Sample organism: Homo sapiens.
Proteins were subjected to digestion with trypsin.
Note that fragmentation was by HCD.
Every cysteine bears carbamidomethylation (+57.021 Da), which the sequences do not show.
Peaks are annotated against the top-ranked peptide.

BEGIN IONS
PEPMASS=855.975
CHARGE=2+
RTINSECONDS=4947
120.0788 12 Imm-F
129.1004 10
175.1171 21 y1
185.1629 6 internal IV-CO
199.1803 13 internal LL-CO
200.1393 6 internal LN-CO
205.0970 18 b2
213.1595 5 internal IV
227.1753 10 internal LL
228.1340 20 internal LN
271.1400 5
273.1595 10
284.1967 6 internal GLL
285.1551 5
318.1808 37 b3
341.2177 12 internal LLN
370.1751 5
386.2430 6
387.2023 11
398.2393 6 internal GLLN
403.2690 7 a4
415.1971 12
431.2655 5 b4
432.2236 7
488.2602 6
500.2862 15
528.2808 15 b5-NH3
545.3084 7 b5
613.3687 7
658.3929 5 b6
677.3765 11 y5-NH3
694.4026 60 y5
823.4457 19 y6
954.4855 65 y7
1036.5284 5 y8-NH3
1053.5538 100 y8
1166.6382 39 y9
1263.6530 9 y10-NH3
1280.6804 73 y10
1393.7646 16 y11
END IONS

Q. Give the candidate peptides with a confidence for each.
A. FGLLNIVMEPFFKR (very high, 99%)

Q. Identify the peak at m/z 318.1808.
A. The signal at m/z 318.1808 corresponds to b3, namely the first 3 residues (FGL), charge 1+.

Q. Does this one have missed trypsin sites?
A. 1: after K13.

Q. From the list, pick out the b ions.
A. b2, b3, b4, b5 and b6.

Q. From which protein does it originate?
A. Dihydroxyacetone phosphate acyltransferase (GNPAT, O15228), residues 257 to 270.